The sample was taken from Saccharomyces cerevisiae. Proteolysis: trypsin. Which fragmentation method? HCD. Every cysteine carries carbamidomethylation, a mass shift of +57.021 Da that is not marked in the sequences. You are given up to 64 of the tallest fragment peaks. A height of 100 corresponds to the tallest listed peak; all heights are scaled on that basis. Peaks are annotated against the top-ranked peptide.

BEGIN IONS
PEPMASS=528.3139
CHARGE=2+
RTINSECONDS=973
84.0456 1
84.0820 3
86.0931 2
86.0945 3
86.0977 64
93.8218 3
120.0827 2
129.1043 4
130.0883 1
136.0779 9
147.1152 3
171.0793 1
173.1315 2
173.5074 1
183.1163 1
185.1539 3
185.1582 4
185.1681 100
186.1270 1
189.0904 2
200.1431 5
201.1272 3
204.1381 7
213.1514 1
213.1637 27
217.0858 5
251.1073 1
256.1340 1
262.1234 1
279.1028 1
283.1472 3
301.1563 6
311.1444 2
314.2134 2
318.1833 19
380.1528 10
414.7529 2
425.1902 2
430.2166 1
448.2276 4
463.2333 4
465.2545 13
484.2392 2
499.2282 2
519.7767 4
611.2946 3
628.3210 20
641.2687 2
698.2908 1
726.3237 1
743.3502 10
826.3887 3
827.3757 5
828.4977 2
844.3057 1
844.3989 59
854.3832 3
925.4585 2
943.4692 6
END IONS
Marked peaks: no assignments
Best candidate: unknown